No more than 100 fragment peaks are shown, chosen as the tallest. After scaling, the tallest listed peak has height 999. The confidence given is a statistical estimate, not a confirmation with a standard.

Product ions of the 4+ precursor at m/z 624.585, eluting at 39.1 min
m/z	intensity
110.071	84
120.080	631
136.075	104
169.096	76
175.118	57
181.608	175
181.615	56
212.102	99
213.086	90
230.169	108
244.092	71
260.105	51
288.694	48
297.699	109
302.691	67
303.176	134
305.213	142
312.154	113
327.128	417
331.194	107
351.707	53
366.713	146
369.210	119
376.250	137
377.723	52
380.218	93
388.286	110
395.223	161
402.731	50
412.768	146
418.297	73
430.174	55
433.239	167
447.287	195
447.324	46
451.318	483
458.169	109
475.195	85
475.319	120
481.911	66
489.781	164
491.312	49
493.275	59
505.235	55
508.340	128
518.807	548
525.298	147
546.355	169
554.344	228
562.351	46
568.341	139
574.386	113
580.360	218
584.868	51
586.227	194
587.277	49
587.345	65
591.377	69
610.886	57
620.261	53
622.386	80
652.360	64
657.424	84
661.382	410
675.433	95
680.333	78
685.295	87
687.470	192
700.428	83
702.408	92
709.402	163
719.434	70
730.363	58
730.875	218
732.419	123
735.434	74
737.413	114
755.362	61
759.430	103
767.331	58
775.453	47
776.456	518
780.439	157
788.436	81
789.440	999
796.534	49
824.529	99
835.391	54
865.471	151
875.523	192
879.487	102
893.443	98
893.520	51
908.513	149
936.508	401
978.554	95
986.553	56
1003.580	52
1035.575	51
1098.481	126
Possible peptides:
- [TMTpro]-AAVDAGFVPNDMQVGQT[Dehydrated]GK[TMTpro] [probable, 90%]
Backbone bonds with an ion: 15 of 18
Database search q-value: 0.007
Order taken from the database: P9-M12
Fragment annotation: 789.440 = b6 | 120.080 = imm. F | 776.456 = y5 | 451.318 = y1 | 327.128 = internal-PND | 661.382 = b4 | 936.508 = b7 | 730.875 = y11++ | 447.287 = b2 | 586.227 = internal-PNDMQ | 875.523 = y6 | 546.355 = b3 | 908.513 = a7 | 305.213 = cleaved tag | 376.250 = b1 | 508.340 = y2 | 732.419 = b5 | 458.169 = internal-PNDM | 759.430 = y5-NH3 | 380.218 = y5-NH3++ | 702.408 = y4-NH3 | 685.295 = internal-PNDMQV | 244.092 = internal-DAG | 719.434 = y4 | 591.377 = y3 | 986.553 = y7-NH3 | 351.707 = y4-NH3++ | 1003.580 = y7 | 1035.575 = b8 | 491.312 = y2-NH3

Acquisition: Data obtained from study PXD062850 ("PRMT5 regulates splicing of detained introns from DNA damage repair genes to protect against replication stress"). The sample originates from Homo sapiens. Conditions of this sample: material: Merkel cell carcinoma cells. The peptides result from digestion with trypsin. Acquired on Orbitrap Eclipse with HCD.